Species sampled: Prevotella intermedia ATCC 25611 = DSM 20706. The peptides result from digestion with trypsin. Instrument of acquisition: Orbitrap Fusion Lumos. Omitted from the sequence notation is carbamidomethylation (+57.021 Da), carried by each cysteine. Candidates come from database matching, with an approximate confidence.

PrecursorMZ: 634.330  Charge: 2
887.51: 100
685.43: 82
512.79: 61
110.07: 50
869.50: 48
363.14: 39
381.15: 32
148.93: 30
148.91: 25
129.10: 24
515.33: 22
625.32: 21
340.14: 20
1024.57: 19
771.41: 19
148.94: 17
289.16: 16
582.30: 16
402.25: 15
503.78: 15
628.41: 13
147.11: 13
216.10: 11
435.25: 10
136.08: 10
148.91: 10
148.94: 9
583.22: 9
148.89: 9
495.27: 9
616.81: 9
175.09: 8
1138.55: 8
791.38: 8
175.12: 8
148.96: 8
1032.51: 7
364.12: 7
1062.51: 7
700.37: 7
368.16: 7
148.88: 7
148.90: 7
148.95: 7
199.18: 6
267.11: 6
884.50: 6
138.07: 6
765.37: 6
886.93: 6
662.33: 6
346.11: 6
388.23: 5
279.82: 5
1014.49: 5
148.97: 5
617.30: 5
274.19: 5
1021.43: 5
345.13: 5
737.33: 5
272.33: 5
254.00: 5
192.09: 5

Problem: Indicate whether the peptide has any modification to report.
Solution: Yes, as follows: oxidation on W4.

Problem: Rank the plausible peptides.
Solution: NEHW[Oxidation]GILLGGR
Match probability: 0.90

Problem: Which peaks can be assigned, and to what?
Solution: imm. H = 110.07; y(1) = 175.12; a(2) = 216.10; internal-EH = 267.11; y(3) = 289.16; internal-HW[Oxidation] = 340.14; b(3)-H2O = 363.14; b(3)-NH3 = 364.12; b(3) = 381.15; y(4) = 402.25; y(9)(2+) = 512.79; y(5) = 515.33; b(4) = 583.22; precursor-H2O(2+) = 625.32; y(6) = 628.41; y(7) = 685.43; y(8) = 887.51; y(9) = 1024.57

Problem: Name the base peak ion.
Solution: The signal at m/z 887.51 is annotated y(8): the last 8 residues (WGILLGGR), charge 1+.

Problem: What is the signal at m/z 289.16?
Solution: The peak at m/z 289.16 is y(3): the last 3 residues (GGR), charge 1+.

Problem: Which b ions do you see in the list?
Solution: b3 and b4.